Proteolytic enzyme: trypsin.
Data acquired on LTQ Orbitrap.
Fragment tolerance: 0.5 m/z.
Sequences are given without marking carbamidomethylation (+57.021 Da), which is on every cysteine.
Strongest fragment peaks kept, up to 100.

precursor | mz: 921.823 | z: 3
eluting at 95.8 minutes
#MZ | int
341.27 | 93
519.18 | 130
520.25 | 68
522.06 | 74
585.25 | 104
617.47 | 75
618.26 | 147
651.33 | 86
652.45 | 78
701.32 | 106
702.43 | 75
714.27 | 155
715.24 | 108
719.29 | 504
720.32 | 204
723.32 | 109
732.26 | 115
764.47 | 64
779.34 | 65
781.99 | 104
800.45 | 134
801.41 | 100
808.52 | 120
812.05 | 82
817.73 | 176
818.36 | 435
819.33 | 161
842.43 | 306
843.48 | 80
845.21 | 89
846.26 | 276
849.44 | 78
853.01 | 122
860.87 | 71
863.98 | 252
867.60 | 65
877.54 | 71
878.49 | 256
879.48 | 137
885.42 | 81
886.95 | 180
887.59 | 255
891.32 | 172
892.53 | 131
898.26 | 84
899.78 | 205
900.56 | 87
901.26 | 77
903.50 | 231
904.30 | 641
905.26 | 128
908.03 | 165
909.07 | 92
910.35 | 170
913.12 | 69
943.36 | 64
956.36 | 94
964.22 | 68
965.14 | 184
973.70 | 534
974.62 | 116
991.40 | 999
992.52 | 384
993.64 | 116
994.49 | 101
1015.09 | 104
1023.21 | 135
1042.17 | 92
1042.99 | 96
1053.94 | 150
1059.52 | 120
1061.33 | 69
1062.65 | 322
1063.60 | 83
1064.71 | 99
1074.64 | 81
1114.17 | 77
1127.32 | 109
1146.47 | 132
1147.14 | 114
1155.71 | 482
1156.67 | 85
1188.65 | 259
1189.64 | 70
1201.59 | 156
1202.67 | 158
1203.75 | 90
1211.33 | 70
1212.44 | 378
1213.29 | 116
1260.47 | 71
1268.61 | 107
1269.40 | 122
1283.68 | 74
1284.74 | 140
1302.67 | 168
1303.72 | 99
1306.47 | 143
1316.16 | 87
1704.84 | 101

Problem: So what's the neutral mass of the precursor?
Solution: (m/z − 1.00728) × 3 = 2762.447 Da.

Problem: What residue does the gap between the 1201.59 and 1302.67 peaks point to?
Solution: The separation is 101.08, consistent with threonine (T) at residue mass 101.05.

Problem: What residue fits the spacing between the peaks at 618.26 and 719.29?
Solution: The gap comes to 101.03. The residue that fits is threonine (T), residue mass 101.05.

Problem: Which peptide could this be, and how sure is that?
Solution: {"NLLLGEHDVPLTCIEQIVTVNDHK(+6)": "99%"}

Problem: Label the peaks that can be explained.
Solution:
m/z 519.18: y4+
m/z 618.26: y5+
m/z 719.29: y6+
m/z 818.36: y7+
m/z 1059.52: y9+
m/z 1188.65: y10+
m/z 651.33: y11++
m/z 781.99: y13++
m/z 886.95: y15++
m/z 1062.65: y18++
m/z 1127.32: y19++
m/z 1155.71: y20++
m/z 1212.44: y21++
m/z 1268.61: y22++
m/z 341.27: b3+
m/z 991.40: b9+
m/z 1201.59: b11+
m/z 1302.67: b12+
m/z 732.26: b13++
m/z 1704.84: b15+
m/z 853.01: b15++
m/z 973.70: b17++
m/z 1023.21: b18++
m/z 701.32: y6-H2O+
m/z 1283.68: y11-H2O+
m/z 779.34: b14-H2O++
m/z 908.03: b16-H2O++
m/z 1064.71: b19-H2O++
m/z 1114.17: b20-H2O++
m/z 720.32: y6+ isotope
m/z 819.33: y7+ isotope
m/z 992.52: b9+ isotope
m/z 1189.64: y10+ isotope
m/z 1303.72: b12+ isotope